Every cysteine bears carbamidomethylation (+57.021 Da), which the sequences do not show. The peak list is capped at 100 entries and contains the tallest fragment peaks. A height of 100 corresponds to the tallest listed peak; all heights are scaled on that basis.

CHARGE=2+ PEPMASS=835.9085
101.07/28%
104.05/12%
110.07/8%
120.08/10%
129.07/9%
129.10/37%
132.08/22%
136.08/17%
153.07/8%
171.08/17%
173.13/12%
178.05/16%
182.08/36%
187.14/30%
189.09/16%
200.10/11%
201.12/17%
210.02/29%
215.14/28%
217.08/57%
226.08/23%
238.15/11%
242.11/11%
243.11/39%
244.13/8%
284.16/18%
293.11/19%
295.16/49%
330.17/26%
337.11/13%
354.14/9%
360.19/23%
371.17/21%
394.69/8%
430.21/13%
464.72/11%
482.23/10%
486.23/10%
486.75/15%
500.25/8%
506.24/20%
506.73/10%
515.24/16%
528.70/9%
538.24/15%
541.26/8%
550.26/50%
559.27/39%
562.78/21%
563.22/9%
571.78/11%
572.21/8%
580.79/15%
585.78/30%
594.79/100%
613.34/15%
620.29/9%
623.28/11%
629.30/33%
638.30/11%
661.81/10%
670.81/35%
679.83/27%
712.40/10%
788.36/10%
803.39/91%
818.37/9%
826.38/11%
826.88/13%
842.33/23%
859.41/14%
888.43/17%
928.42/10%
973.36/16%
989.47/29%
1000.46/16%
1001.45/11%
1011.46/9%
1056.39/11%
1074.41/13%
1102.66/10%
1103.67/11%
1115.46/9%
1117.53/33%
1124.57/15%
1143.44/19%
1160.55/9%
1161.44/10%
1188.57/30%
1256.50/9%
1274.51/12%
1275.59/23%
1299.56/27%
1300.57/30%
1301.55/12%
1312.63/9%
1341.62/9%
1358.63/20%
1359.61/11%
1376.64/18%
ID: TDLPSRM[Oxidation]ATQASTLY (prob. 99%)
Elemental formula: C70H115N19O26S | Theoretical neutral mass: 1669.7981 Da | Mass error: +2.6 ppm | Bond coverage: 10 of 14 | Species: Homo sapiens | Measured neutral mass: 1669.802 Da
Marked peaks: 101.07 -> immonium Q | 104.05 -> immonium M | 136.08 -> immonium Y | 182.08 -> y1 | 189.09 -> a2 | 217.08 -> b2 | 295.16 -> y2 | 330.17 -> b3 | 486.23 -> b9-H2O 2+ | 550.26 -> b10-H2O 2+ | 559.27 -> b10 2+ | 585.78 -> b11-H2O 2+ | 594.79 -> b11 2+ | 629.30 -> b12-H2O 2+ | 638.30 -> b12 2+ | 679.83 -> b13-H2O 2+ | 888.43 -> b8 | 989.47 -> b9 | 1001.45 -> y9 | 1117.53 -> b10 | 1124.57 -> b11-CH4SO | 1188.57 -> b11 | 1275.59 -> b12 | 1358.63 -> b13-H2O | 1359.61 -> b13-NH3 | 1376.64 -> b13

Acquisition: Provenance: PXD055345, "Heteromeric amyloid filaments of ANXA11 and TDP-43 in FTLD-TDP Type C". The specimen is from Homo sapiens. The sample: material: prefrontal cortex, sarkosyl-insoluble filament extract; clinical group: FTLD-TDP type C; extract: sarkosyl-insoluble, chymotrypsin digest; fraction: 2. Digested with chymotrypsin. For these measurements the instrument was Q Exactive Plus and fragmentation was done by HCD.